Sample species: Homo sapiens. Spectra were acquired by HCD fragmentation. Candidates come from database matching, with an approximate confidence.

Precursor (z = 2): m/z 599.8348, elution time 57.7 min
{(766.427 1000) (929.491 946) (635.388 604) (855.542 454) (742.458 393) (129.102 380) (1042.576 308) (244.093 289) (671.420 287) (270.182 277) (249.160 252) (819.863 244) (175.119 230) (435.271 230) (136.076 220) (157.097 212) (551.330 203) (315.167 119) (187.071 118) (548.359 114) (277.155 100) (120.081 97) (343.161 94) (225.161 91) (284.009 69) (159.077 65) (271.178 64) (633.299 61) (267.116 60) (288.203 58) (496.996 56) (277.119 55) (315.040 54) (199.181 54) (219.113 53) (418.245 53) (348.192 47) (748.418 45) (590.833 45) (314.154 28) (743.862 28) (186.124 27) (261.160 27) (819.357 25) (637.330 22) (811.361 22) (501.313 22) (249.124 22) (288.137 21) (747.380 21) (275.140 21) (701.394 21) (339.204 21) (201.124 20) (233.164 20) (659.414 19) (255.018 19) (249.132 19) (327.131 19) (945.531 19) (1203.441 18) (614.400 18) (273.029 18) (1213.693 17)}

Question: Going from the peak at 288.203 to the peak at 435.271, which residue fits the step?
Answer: Observed difference: 147.068. Matching residue: phenylalanine (F). Residue mass: 147.068.

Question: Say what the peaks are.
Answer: 175.12 y1 +R, 288.20 y2 +I, 435.27 y3 +F, 548.36 y4 +L, 635.39 y5 +S, 766.43 y6 +M, 929.49 y7 +Y, 1042.58 y8 +L, 157.10 b2 +GV, 270.18 b3 +L, 271.18 y2-NH3, 418.25 y3-NH3, 748.42 y6-H2O, 129.10 a2, 590.83 prec-H2O++, 201.12 SL internal, 233.16 LF-CO internal, 249.16 LY-CO internal, 261.16 LF internal, 277.16 LY internal, 348.19 SLF internal, 120.08 F immonium, 136.08 Y immonium

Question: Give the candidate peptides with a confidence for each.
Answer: GVLYMSLFIR (almost certain)

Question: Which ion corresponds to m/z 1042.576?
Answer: m/z 1042.576 = y8; the last 8 residues (LYMSLFIR), charge 1+.

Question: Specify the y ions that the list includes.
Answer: y1, y2, y3, y4, y5, y6, y7 and y8.

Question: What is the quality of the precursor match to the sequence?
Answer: The m/z calculates to 599.8363, so the error is -2.5 ppm.